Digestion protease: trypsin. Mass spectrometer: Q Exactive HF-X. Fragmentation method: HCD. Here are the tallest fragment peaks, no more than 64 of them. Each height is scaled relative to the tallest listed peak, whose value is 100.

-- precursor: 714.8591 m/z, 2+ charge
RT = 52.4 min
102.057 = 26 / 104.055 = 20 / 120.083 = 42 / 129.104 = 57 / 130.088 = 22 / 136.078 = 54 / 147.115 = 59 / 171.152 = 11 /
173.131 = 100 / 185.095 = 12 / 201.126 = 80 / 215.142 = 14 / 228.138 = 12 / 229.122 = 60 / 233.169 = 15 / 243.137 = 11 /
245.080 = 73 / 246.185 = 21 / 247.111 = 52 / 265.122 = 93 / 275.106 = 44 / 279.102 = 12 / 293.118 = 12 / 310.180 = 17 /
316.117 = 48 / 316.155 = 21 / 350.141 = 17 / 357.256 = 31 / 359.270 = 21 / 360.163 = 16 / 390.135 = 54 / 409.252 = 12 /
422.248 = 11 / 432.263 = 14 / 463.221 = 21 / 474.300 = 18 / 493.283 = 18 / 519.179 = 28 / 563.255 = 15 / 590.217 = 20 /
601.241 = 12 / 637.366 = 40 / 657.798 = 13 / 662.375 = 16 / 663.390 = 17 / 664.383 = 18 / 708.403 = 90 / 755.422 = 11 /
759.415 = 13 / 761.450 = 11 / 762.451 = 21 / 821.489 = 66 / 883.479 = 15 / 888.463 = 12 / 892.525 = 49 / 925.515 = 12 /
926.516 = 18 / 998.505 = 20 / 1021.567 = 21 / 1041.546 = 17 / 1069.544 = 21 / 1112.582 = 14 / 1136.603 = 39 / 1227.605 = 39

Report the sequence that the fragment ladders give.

Precursor m/z 714.8591 at 2+ works out to 1427.704 Da neutral mass.

y ladder as read from the C-terminus, with water plus a proton (19.018) as the base:
y1 147.115: +128.097 = K
y2 246.185: +99.070 = V
y3 359.270: +113.085 = L/I
y4 474.300: +115.030 = D
y5 637.366: +163.066 = Y
y6 708.403: +71.037 = A
y7 821.489: +113.086 = L/I
y8 892.525: +71.036 = A
y9 1021.567: +129.042 = E
y10 1136.603: +115.036 = D
Last y ion to MH+: 292.11 = a gap (could be E + Y, in either order)

Together the steps give (292.11 Da)DEALAYDLVK, with each open stretch written as its mass. L = Leu or Ile.

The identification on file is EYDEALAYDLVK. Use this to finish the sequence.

EY weighs 292.106, for the gap of 292.11.
The whole peptide comes to 1427.682 Da, against 1427.704 measured.

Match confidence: near certain
Ion assignments:
mz,ion
147.115,y1
246.185,y2
359.270,y3
474.300,y4
637.366,y5
708.403,y6
821.489,y7
892.525,y8
1021.567,y9
1136.603,y10
293.118,b2
129.104,y1-H2O
130.088,y1-NH3
275.106,b2-H2O
390.135,b3-H2O
519.179,b4-H2O
590.217,b5-H2O
102.057,a1
265.122,a2
229.122,DL internal
245.080,DE internal
279.102,YD internal
316.117,DEA internal
350.141,AYD internal
136.078,immonium Y
Probably mixed in: SIDADYVMVTVGR, charge 2, m/z 713.36; its peaks: b2 201.126, b3 316.155, y4 432.263, y6 662.375, y7 761.450